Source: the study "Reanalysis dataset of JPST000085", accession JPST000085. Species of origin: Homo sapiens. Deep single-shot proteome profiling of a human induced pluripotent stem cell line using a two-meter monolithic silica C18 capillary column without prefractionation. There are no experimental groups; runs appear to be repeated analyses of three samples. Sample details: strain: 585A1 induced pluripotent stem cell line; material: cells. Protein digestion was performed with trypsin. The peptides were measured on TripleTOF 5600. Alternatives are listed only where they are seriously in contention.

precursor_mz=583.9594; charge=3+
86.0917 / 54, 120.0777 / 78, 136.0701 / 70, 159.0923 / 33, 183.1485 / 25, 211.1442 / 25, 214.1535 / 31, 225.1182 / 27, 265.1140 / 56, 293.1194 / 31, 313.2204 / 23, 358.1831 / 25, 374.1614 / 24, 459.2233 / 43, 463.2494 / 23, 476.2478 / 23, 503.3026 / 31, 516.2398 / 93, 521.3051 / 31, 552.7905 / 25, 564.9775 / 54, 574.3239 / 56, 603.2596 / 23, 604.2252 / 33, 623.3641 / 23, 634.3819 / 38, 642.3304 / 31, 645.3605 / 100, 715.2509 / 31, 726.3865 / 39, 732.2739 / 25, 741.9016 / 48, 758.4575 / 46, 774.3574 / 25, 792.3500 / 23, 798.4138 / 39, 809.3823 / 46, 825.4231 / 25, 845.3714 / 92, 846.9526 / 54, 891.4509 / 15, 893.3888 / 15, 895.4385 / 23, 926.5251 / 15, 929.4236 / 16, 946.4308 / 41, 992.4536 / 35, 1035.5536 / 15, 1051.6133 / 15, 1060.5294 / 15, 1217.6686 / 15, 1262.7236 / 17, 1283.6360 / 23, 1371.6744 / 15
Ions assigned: 503.3026 is y4+, 574.3239 is y5+, 645.3605 is y6+, 715.2509 is b6-NH3+, 732.2739 is b6+, 758.4575 is y7+, 845.3714 is b7+, 992.4536 is b8+
Plausible peptides: {"QDDPFELFIAATNIR": "90%"}
Chemical formula: C79H120N20O25
Precursor mass error: -9.7 ppm
Share of listed intensity explained: 22%
Bond coverage: 6 of 14
From protein: RNA cytidine acetyltransferase (NAT10, Q9H0A0)
Residues: 89-103
Taxon: Homo sapiens
Precursor neutral mass: 1748.856 Da